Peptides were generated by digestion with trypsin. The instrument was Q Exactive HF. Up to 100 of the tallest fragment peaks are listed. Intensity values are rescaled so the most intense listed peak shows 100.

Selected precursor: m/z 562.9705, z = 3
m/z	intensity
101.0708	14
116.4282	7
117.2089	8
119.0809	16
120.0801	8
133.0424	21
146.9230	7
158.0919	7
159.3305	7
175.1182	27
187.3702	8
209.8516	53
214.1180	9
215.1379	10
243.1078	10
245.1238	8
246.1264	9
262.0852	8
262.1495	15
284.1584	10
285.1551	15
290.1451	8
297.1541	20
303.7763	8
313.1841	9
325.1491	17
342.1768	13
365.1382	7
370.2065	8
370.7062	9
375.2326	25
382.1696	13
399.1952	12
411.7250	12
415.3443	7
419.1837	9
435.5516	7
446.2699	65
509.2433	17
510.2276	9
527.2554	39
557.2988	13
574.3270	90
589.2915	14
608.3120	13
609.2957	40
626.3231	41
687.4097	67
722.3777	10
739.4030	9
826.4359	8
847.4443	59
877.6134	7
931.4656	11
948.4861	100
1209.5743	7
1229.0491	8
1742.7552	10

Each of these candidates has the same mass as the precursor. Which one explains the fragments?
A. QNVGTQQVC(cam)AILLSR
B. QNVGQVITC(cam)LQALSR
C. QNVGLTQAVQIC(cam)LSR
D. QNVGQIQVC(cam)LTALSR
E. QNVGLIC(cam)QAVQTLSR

Answer: B
Matches (b and y ions) = 6 for A, 14 for B, 6 for C, 8 for D and 6 for E.

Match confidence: secure, 99%
Annotated peaks:
a1 101.07
imm. C(cam) 133.04
y1-NH3 158.09
y1 175.12
internal-NV 214.12
internal-IT 215.14
b2 243.11
y2-NH3 245.12
internal-TC(cam) 262.09
y2 262.15
internal-VGQ 285.16
internal-LQA 313.18
b3-NH3 325.15
b3 342.18
y3 375.23
b4-NH3 382.17
b4 399.20
y4 446.27
b5-H2O 509.24
b5-NH3 510.23
b5 527.26
y5 574.33
b6-H2O 608.31
b6-NH3 609.30
b6 626.32
y6 687.41
b7-NH3 722.38
b7 739.40
y7 847.44
y8-NH3 931.47
y8 948.49